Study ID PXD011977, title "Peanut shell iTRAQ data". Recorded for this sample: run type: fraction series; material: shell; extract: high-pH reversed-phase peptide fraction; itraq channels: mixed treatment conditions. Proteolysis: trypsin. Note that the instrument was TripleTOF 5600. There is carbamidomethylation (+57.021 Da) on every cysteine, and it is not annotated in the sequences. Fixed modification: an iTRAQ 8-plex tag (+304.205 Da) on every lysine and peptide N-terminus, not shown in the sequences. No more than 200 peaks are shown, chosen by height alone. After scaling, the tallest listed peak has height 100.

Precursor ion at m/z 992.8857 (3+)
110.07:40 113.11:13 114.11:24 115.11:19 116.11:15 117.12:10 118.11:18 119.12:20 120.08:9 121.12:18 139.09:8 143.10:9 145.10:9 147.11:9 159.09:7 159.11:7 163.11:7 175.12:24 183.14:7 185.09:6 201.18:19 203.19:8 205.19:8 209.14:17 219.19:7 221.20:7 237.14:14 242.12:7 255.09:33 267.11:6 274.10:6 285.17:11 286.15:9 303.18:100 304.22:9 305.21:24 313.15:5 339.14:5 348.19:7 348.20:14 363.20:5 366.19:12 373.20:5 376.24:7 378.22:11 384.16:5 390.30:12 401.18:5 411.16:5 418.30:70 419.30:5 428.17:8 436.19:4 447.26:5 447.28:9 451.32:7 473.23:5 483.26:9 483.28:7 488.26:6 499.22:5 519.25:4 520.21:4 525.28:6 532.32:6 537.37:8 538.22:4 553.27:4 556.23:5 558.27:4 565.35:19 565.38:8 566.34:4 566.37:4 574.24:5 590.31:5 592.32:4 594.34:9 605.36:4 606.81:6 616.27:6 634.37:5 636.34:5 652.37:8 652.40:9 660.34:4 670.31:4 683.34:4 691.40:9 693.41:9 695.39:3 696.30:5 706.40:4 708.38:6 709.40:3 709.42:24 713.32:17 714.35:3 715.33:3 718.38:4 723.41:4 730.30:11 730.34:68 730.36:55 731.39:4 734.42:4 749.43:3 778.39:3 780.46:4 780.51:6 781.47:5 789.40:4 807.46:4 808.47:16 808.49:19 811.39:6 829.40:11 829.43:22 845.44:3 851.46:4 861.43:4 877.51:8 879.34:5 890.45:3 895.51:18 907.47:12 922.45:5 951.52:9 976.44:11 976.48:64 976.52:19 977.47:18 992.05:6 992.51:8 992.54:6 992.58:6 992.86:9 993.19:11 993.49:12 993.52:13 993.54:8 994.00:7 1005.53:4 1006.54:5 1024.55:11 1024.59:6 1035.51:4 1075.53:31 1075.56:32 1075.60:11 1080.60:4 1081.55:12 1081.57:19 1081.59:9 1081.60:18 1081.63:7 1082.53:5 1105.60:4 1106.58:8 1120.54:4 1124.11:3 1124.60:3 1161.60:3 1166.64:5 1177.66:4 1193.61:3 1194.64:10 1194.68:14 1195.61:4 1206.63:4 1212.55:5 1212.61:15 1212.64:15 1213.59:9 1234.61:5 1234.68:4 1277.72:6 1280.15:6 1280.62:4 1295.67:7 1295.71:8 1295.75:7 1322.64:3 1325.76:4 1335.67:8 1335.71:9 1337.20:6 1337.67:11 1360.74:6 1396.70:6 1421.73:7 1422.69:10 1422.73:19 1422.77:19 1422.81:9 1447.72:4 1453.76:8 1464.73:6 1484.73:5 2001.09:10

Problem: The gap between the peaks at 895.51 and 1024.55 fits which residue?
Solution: Peak-to-peak difference 129.04; matches glutamate (E), residue mass 129.04.

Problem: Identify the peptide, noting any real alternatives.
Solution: IFSGVSEGLTTGTPIHVFVPNTDQR (99%)

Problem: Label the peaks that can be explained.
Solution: 110.07 (H immonium), 113.11 (tag reporter), 114.11 (tag reporter), 115.11 (tag reporter), 116.11 (tag reporter), 117.12 (tag reporter), 118.11 (tag reporter), 119.12 (tag reporter), 121.12 (tag reporter), 175.12 (y1+), 209.14 (int HV-CO), 237.14 (int HV), 274.10 (int SEG), 285.17 (y2-H2O+), 286.15 (y2-NH3+), 303.18 (y2+), 305.21 (tag ion), 348.20 (int PIH), 390.30 (a1+), 401.18 (y3-NH3+), 418.30 (b1+), 419.30 (b1+ isotope), 519.25 (y4+), 537.37 (a2+), 565.35 (b2+), 594.34 (int PIHVF), 606.81 (y10++), 616.27 (y5-NH3+), 652.40 (b3+), 691.40 (b4-H2O+), 693.41 (int PIHVFV), 709.42 (b4+), 713.32 (y6-NH3+), 730.34 (y6+), 808.49 (b5+), 829.43 (y7+), 877.51 (b6-H2O+), 895.51 (b6+), 951.52 (b16++), 976.48 (y8+), 992.86 (prec+++), 1006.54 (b7-H2O+), 1024.55 (b7+), 1075.56 (y9+), 1081.59 (b8+), 1124.11 (b19++), 1124.60 (b19++ isotope), 1194.68 (b9+), 1195.61 (y10-NH3+), 1206.63 (y23++), 1212.61 (y10+), 1277.72 (b10-H2O+), 1280.15 (y24++), 1295.71 (b10+), 1422.77 (y12+), 1453.76 (b12+), 2001.09 (b17+)

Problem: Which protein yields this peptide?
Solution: Chorismate synthase (Ahy_A09g041490, A0A445BCY7), residues 214 to 238 (other genes whose proteins hold it: 1).

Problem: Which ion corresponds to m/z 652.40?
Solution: m/z 652.40 represents b3+, namely the first 3 residues (IFS), charge 1+.

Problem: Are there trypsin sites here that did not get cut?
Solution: Missed cleavages: none.

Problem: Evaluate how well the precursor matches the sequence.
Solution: +23.3 ppm, based on a calculated m/z of 992.8626.